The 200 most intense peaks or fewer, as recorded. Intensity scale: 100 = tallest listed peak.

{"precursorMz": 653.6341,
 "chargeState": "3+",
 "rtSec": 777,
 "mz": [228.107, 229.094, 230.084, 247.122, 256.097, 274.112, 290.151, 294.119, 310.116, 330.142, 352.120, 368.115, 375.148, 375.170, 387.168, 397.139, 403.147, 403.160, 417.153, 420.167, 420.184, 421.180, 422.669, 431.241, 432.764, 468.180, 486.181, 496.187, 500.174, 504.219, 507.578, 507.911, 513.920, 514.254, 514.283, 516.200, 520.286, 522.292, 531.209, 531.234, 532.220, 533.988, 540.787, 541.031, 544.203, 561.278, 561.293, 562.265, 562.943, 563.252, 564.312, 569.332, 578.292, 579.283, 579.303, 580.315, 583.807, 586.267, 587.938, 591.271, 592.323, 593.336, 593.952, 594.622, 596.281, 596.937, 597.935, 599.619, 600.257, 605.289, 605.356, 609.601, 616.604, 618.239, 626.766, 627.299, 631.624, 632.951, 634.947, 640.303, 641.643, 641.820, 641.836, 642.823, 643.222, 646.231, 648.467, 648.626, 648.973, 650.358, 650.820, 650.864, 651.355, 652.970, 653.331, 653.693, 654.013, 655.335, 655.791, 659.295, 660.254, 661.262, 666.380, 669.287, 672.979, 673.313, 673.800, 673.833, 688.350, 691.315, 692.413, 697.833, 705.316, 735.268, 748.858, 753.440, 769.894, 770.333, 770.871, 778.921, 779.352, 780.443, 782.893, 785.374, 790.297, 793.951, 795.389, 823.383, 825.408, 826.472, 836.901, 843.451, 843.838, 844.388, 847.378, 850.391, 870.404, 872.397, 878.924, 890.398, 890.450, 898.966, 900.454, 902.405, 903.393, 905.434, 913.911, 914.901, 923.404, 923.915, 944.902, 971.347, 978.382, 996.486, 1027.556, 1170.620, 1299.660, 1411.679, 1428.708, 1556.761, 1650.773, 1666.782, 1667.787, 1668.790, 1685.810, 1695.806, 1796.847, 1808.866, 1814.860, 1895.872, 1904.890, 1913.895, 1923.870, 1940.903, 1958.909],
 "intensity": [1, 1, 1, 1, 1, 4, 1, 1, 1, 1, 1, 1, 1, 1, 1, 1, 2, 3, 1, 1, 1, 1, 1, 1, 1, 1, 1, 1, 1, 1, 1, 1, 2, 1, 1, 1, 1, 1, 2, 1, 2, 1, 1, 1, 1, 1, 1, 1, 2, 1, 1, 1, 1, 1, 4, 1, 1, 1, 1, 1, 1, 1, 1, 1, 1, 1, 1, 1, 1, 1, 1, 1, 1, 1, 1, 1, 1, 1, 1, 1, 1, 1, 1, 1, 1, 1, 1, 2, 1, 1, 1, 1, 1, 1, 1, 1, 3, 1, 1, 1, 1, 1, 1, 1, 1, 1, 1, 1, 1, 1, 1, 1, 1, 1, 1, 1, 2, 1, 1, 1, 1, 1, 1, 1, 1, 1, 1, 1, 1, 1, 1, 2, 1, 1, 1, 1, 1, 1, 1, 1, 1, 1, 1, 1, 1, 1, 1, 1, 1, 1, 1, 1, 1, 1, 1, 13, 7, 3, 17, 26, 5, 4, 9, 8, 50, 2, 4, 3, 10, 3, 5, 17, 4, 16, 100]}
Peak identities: b2-H2O (256.097), b2 (274.112), y5²⁺ (290.151), b3 (403.147), int EEQE (516.200), b4 (531.209), y5-H2O (561.278), y5-NH3 (562.265), y5 (579.303), b10²⁺ (626.766), y11-NH3²⁺ (641.820), b5-NH3 (643.222), b5 (660.254), b5 M+1 (661.262), y10 (1170.620), y11 (1299.660), y12-NH3 (1411.679), y12 (1428.708), y13 (1556.761), y14-H2O (1667.787), y14-H2O M+1 (1668.790), y14 (1685.810), y15-H2O (1796.847), y15 (1814.860), parent (1958.909)
Top hit: (cam)-SEEQEEGSYRKPSYGR [0.30] / SE(cam)EQEEGSYRKPSYGR [0.10] / another sequence or form [0.60]
Too few site-determining ions to place the modification firmly.

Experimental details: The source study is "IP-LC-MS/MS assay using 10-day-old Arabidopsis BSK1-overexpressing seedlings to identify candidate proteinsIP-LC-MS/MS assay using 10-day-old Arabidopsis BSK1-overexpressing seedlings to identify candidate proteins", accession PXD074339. Taxon: Arabidopsis thaliana. The sample: material: seedlings; time: 10 days; extract: anti-GFP immunoprecipitation. The proteins had been digested by trypsin. MS2 spectra: CID, acquired on timsTOF Pro.